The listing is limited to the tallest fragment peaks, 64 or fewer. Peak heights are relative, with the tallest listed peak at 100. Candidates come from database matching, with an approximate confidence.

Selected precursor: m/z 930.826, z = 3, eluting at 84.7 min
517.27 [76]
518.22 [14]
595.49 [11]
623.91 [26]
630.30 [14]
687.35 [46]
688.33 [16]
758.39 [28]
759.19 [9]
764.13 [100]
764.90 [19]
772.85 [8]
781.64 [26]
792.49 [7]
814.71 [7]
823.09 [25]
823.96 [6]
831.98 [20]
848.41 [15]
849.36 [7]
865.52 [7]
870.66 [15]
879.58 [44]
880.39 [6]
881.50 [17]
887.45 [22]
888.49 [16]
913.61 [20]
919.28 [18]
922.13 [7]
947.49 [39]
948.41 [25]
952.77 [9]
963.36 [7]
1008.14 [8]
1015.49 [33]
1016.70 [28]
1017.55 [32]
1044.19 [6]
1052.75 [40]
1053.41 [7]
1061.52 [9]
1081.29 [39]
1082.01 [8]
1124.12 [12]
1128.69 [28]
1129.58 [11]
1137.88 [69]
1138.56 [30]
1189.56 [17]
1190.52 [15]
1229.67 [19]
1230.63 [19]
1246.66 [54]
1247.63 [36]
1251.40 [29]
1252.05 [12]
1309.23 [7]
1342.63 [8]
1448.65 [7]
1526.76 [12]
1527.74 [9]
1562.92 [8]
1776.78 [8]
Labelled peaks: 517.27 = y(4); 630.30 = y(5); 687.35 = y(6); 758.39 = y(7); 887.45 = y(8); 1015.49 = y(9); 1128.69 = y(10); 1229.67 = y(11); 1342.63 = y(12); 865.52 = y(15)++; 848.41 = b(5); 947.49 = b(6); 1061.52 = b(7); 1189.56 = b(8); 595.49 = b(8)++; 1246.66 = b(9); 623.91 = b(9)++; 1448.65 = b(10); 781.64 = b(11)++; 831.98 = b(12)++; 952.77 = b(14)++; 1052.75 = b(16)++; 1081.29 = b(17)++; 1137.88 = b(18)++; 1251.40 = b(20)++; 1526.76 = y(13)-H2O; 764.13 = y(13)-H2O++; 792.49 = y(14)-H2O++; 913.61 = y(16)-H2O++; 823.09 = b(12)-H2O++; 879.58 = b(13)-H2O++; 1008.14 = b(15)-H2O++; 518.22 = y(4) isotope; 688.33 = y(6) isotope; 849.36 = b(5) isotope; 948.41 = b(6) isotope; 1190.52 = b(8) isotope; 1247.63 = b(9) isotope; 1527.74 = y(13)-H2O isotope
Hits:
  [TMTpro]-VEESVVNQGW[Oxidation]ITLQEAGINLDR (90%)
Chemical formula: C115[13C]7H197N31[15N]2O41 | Calculated monoisotopic mass: 2789.4520 Da | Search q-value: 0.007 | From protein: Bifunctional ligase/repressor BirA (birA, P06709) | Protein positions: 214-235

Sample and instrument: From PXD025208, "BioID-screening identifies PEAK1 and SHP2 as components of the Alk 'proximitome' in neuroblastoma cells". The sample was prepared from Homo sapiens. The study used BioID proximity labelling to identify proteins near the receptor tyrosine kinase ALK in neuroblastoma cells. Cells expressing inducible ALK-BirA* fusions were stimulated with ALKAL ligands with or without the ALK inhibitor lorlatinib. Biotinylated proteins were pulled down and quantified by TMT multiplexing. The sample: strain: neuroblastoma cell line expressing inducible ALK-BirA*; material: cells; extract: streptavidin pull-down of biotinylated proteins. Protease used: trypsin. MS instrument: Orbitrap Fusion Lumos | fragmentation: CID. The fragment scans are low resolution (about ±0.5 m/z).